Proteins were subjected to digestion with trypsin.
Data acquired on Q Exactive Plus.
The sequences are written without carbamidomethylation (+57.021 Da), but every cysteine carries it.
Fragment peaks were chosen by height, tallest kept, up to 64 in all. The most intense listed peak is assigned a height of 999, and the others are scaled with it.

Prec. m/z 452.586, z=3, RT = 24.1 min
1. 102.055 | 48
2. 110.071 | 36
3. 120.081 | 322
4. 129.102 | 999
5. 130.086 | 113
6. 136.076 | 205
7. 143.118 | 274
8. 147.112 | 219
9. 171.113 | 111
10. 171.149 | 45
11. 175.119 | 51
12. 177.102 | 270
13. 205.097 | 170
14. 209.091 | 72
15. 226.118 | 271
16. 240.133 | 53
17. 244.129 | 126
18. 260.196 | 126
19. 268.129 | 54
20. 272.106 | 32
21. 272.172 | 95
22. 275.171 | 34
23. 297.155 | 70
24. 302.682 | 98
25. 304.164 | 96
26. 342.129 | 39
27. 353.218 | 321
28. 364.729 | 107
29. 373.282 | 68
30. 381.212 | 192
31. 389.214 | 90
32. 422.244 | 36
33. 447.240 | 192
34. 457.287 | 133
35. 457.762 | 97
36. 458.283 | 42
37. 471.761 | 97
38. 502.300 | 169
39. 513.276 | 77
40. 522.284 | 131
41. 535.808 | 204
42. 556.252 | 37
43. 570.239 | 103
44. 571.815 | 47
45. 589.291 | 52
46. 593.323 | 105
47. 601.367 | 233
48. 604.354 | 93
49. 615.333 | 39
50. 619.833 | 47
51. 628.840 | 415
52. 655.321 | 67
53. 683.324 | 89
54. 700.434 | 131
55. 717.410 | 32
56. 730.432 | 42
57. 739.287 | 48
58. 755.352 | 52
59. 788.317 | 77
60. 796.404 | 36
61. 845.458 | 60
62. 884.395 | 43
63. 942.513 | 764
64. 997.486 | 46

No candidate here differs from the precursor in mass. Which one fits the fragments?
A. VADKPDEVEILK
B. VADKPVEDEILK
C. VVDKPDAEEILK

A - VADKPDEVEILK.

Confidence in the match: very strong, 99%
Fragment assignments:
102.055  imm. E
129.102  y1-H2O
130.086  y1-NH3
143.118  a2
147.112  y1
171.113  b2
260.196  y2
268.129  b3-H2O
342.129  int(PDE)
373.282  y3
471.761  y8++
535.808  y9++
570.239  int(PDEVE)
593.323  y10++
619.833  y11-H2O++
628.840  y11++
683.324  int(PDEVEI)
730.432  y6
755.352  b7
845.458  y7
942.513  y8